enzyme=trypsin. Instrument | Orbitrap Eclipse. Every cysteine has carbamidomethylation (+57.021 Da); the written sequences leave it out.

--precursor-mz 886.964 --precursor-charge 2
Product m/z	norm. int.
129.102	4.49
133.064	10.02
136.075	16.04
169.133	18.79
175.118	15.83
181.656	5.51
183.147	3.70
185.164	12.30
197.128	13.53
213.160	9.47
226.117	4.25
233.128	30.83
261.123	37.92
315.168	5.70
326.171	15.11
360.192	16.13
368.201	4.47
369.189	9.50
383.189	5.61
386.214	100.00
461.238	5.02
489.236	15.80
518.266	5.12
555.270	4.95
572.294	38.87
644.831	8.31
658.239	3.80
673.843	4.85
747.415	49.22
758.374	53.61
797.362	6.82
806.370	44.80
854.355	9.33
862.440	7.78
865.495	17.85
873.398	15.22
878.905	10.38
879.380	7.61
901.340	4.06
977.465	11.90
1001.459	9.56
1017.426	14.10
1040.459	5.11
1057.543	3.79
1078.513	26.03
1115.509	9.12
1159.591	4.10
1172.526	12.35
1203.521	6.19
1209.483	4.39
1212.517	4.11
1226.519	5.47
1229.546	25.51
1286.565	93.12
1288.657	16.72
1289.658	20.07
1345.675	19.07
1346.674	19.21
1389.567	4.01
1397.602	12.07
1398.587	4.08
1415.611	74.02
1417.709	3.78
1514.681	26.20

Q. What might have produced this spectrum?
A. IVGSAGPITDDPYAQLR
How sure: 99%

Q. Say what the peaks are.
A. imm Y = 136.08, y1+ = 175.12, a2+ = 185.16, b2+ = 213.16, y8++ = 489.24, y11++ = 644.83, y6+ = 747.42, y7+ = 862.44, y8+ = 977.47, y9+ = 1078.51, y11+ = 1288.66, y11+ iso1 = 1289.66, y12+ = 1345.68, y12+ iso1 = 1346.67
Another precursor seems to contribute: YPVEGGGNQDWWPNR (2+), giving b2+ = 261.12, b3+ = 360.19, y3+ = 386.21, y4+ = 572.29, y5+ = 758.37, y6+ = 873.40, y7+ = 1001.46, b10+ = 1017.43, y9+ = 1172.53, y10+ = 1229.55, y11+ = 1286.57, y12+ = 1415.61, y13+ = 1514.68